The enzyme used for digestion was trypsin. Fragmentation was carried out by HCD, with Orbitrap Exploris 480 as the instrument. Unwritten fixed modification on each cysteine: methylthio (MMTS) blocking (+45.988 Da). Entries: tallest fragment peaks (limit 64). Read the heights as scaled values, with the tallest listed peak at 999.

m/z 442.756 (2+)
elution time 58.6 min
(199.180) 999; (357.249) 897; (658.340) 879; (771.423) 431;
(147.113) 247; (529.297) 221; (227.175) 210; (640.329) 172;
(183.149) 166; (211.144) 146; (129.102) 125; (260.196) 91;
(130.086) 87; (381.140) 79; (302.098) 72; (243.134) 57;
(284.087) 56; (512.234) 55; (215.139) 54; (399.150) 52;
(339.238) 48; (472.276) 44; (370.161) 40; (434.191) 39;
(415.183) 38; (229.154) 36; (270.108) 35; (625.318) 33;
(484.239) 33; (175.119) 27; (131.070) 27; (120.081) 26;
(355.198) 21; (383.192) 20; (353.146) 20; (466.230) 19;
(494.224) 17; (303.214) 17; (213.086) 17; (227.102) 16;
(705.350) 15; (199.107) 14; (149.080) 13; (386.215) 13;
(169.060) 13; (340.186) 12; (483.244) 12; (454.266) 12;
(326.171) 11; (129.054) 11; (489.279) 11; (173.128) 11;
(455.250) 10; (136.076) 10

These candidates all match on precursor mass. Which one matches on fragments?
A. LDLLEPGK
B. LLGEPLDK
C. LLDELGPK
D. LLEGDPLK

Candidate D.

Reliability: 99%
Annotated peaks: 129.102 = y1-H2O | 130.086 = y1-NH3 | 147.113 = y1 | 183.149 = internal-PL-CO | 199.180 = a2 | 211.144 = internal-PL | 213.086 = internal-DP | 215.139 = internal-LE-CO | 227.175 = b2 | 243.134 = internal-LE | 260.196 = y2 | 270.108 = internal-GDP | 284.087 = internal-EGD-H2O | 302.098 = internal-EGD | 326.171 = internal-DPL | 339.238 = y3-H2O | 357.249 = y3 | 383.192 = internal-GDPL | 386.215 = y7^2+ | 399.150 = internal-EGDP | 415.183 = internal-LEGD | 454.266 = y4-H2O | 455.250 = y4-NH3 | 472.276 = y4 | 529.297 = y5 | 625.318 = b6 | 640.329 = y6-H2O | 658.340 = y6 | 771.423 = y7